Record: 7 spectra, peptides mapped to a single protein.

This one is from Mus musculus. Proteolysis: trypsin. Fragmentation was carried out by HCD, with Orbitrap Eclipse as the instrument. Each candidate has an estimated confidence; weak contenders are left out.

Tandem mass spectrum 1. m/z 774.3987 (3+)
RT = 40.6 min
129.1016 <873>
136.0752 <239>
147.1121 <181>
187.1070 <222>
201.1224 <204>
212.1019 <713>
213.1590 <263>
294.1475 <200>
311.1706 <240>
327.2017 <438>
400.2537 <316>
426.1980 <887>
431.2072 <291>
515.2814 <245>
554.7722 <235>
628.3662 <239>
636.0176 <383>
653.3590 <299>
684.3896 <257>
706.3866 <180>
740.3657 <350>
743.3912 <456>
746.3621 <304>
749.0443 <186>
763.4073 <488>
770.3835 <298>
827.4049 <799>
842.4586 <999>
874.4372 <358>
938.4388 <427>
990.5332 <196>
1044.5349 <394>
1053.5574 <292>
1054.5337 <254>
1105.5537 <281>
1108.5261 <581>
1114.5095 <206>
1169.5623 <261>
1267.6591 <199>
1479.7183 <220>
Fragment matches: [(129.1016, "y1-H2O"), (147.1121, "y1"), (212.1019, "int(PN)"), (294.1475, "y2"), (311.1706, "int(VPN)"), (400.2537, "b4"), (426.1980, "int(DVPN)"), (431.2072, "y3"), (515.2814, "b5"), (628.3662, "b6"), (706.3866, "y6-CH4SO"), (740.3657, "y13++"), (743.3912, "b7"), (763.4073, "y7-CH4SO"), (770.3835, "y6"), (827.4049, "y7"), (842.4586, "b8"), (938.4388, "y8-NH3"), (990.5332, "y9-CH4SO"), (1053.5574, "b10"), (1054.5337, "y9"), (1105.5537, "y10-CH4SO"), (1169.5623, "y10"), (1267.6591, "b12"), (1479.7183, "y13")]
Candidates, best first:
1) SAKLDIDVPNVDVQGPELHM[Oxidation]K	0.99

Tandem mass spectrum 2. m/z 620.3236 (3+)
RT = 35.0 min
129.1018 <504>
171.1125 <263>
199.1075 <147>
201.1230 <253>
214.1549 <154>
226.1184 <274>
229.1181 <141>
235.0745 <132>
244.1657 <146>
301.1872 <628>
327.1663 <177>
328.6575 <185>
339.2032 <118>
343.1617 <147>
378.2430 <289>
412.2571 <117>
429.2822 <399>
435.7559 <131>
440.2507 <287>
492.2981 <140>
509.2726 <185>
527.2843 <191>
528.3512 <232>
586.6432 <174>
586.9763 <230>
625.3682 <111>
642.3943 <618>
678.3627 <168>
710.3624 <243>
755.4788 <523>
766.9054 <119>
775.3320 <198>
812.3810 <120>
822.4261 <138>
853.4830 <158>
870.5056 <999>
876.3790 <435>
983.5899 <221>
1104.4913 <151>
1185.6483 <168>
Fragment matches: [(129.1018, "y1-H2O"), (171.1125, "a2"), (199.1075, "b2"), (201.1230, "int(IS)"), (226.1184, "int(PQ)"), (229.1181, "int(DI)"), (235.0745, "int(SM[Oxidation])"), (244.1657, "y2"), (301.1872, "y3"), (327.1663, "b3"), (339.2032, "int(PQI)"), (343.1617, "int(DLN)"), (378.2430, "y7++"), (412.2571, "y4-NH3"), (429.2822, "y4"), (435.7559, "y8++"), (440.2507, "b4"), (492.2981, "y9++"), (509.2726, "b5-H2O"), (527.2843, "b5"), (528.3512, "y5"), (586.6432, "y16+++"), (586.9763, "y16+++ 13C"), (625.3682, "y6-NH3"), (642.3943, "y6"), (678.3627, "y13-CH4SO++"), (710.3624, "y13++"), (755.4788, "y7"), (766.9054, "y14++"), (812.3810, "b8-CH4SO"), (822.4261, "y15-NH3++"), (853.4830, "y8-NH3"), (870.5056, "y8"), (876.3790, "b8"), (983.5899, "y9"), (1104.4913, "b10"), (1185.6483, "y11")]
Candidates, best first:
1) TPQISM[Oxidation]SDIDLNVKGPK	0.98

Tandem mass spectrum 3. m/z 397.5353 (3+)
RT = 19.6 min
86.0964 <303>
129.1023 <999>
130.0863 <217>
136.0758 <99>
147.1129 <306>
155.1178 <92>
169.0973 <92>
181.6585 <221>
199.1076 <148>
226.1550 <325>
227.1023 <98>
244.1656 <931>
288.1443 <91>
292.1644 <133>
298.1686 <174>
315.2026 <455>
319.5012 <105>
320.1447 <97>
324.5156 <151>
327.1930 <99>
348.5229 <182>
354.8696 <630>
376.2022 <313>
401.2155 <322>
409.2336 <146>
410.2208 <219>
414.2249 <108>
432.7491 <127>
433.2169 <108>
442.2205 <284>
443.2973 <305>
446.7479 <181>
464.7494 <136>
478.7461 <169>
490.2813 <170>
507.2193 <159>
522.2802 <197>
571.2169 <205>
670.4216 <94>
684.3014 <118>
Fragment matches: [(86.0964, "immonium L/I"), (129.1023, "y1-H2O"), (130.0863, "y1-NH3"), (147.1129, "y1"), (226.1550, "y2-H2O"), (244.1656, "y2"), (315.2026, "y3"), (348.5229, "y9+++"), (376.2022, "prec-CH4SO+++"), (409.2336, "y7++"), (443.2973, "y4"), (464.7494, "y8-H2O++"), (490.2813, "y9-CH4SO++"), (522.2802, "y9++"), (571.2169, "b5-CH4SO"), (670.4216, "y6"), (684.3014, "b6-CH4SO")]
Candidates, best first:
1) M[Oxidation]PEM[Oxidation]NIKAPK	0.99

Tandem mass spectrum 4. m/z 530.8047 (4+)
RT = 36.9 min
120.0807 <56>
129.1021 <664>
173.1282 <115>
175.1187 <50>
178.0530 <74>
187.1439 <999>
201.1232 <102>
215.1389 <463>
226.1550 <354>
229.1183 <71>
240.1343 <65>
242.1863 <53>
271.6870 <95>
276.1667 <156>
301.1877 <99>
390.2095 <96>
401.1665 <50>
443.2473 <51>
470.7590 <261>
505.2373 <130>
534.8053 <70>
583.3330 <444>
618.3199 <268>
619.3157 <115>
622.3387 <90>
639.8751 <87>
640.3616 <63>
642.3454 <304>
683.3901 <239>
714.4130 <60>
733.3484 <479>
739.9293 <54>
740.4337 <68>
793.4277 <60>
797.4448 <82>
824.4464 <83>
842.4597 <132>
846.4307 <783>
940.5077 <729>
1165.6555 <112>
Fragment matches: [(129.1021, "y1-H2O"), (226.1550, "y2-H2O"), (242.1863, "b2"), (271.6870, "y5++"), (301.1877, "y3"), (401.1665, "int(GDLD)"), (470.7590, "y9++"), (534.8053, "y10++"), (583.3330, "y11++"), (639.8751, "y12++"), (640.3616, "y6-NH3"), (642.3454, "b6"), (683.3901, "y13++"), (714.4130, "y7"), (739.9293, "y14++"), (740.4337, "y14++ 13C"), (797.4448, "y15++"), (824.4464, "b8-H2O"), (842.4597, "b8"), (940.5077, "y9"), (1165.6555, "y11")]
Candidates, best first:
1) IKGDLDISIPKPEGDLKGPK	0.99
Likely interfering peptide: TLLDIDNTR/2 at m/z 530.79, with y1 175.1187, b2 215.1389, y2 276.1667, y3 390.2095, b4 443.2473, y4 505.2373, y5 618.3199, y6 733.3484, y7 846.4307

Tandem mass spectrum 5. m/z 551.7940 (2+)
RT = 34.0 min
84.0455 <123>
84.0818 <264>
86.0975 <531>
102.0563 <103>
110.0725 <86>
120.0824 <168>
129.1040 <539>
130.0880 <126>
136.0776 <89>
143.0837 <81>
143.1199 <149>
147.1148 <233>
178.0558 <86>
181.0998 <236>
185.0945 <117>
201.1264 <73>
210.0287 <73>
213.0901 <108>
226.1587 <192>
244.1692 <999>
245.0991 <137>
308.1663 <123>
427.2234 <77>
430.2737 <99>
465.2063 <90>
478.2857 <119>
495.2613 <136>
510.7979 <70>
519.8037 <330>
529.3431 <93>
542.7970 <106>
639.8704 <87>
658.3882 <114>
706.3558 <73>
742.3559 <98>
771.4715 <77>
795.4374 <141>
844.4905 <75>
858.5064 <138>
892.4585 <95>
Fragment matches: [(84.0455, "immonium E-H2O"), (84.0818, "immonium K-NH3"), (86.0975, "immonium L/I"), (102.0563, "immonium E"), (129.1040, "y1-H2O"), (130.0880, "y1-NH3"), (147.1148, "y1"), (181.0998, "b2-CH4SO"), (185.0945, "int(PS)"), (201.1264, "int(SL)"), (226.1587, "y2-H2O"), (244.1692, "y2"), (245.0991, "b2"), (427.2234, "int(PSLE)"), (430.2737, "y4"), (478.2857, "y9++"), (519.8037, "prec-CH4SO++"), (529.3431, "y5"), (542.7970, "prec-H2O++"), (658.3882, "y6"), (742.3559, "b7-H2O"), (771.4715, "y7"), (795.4374, "b8-CH4SO"), (858.5064, "y8")]
Candidates, best first:
1) M[Oxidation]PSLEVSVPK	0.99

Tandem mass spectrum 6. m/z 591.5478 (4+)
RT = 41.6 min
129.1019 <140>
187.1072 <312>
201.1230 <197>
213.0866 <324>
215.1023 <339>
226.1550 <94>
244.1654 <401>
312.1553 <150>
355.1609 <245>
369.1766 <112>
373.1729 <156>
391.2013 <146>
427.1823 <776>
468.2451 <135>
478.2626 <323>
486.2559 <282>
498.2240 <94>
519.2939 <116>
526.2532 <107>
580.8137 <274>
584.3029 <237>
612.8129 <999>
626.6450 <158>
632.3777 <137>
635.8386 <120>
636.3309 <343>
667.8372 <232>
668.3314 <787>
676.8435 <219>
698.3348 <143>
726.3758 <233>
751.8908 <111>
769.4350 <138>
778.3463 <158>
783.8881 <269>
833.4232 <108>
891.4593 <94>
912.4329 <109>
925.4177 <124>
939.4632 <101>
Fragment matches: [(129.1019, "y1-H2O"), (187.1072, "a2"), (201.1230, "int(IS)"), (213.0866, "int(PD)"), (215.1023, "b2"), (226.1550, "y2-H2O"), (244.1654, "y2"), (312.1553, "int(PDV)"), (391.2013, "y3"), (427.1823, "int(PDVD)"), (468.2451, "b5-H2O"), (478.2626, "y7++"), (486.2559, "b5"), (519.2939, "y4"), (526.2532, "int(PDVDV)"), (580.8137, "y10-CH4SO++"), (584.3029, "y9++"), (612.8129, "y10++"), (626.6450, "y16+++"), (632.3777, "y5"), (667.8372, "y11-H2O++"), (668.3314, "y11-NH3++"), (676.8435, "y11++"), (698.3348, "b7"), (726.3758, "y12++"), (751.8908, "y13-CH4SO++"), (769.4350, "y6"), (783.8881, "y13++"), (833.4232, "y14++"), (912.4329, "b9"), (939.4632, "y16++")]
Candidates, best first:
1) VDISAPDVDVQGPDWHLKM[Oxidation]PK	0.99

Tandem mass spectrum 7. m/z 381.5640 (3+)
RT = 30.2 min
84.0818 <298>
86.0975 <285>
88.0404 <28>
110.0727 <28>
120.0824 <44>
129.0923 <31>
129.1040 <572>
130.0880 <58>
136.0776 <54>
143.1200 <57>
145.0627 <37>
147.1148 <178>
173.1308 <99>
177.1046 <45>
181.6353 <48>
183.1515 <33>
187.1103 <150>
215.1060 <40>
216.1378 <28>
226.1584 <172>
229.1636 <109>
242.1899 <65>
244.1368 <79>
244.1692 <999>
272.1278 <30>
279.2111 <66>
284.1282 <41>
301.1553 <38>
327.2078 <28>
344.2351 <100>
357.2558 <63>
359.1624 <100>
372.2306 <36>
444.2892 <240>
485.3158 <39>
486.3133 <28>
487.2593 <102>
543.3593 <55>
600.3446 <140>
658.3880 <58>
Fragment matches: [(84.0818, "immonium K-NH3"), (86.0975, "immonium L/I"), (88.0404, "immonium D"), (129.1040, "y1-H2O"), (130.0880, "y1-NH3"), (145.0627, "int(SG)"), (147.1148, "y1"), (187.1103, "int(VS)"), (215.1060, "int(VD)"), (216.1378, "int(KS)"), (226.1584, "y2-H2O"), (242.1899, "b2"), (244.1692, "y2"), (272.1278, "int(GVD)"), (357.2558, "y3"), (359.1624, "int(SGVD)"), (372.2306, "int(KSGV)"), (444.2892, "y4"), (485.3158, "b5"), (543.3593, "y5"), (600.3446, "b6"), (658.3880, "y6")]
Candidates, best first:
1) LKSGVDVSLPK	0.99

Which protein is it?
AHNAK nucleoprotein (Ahnak, E9Q616).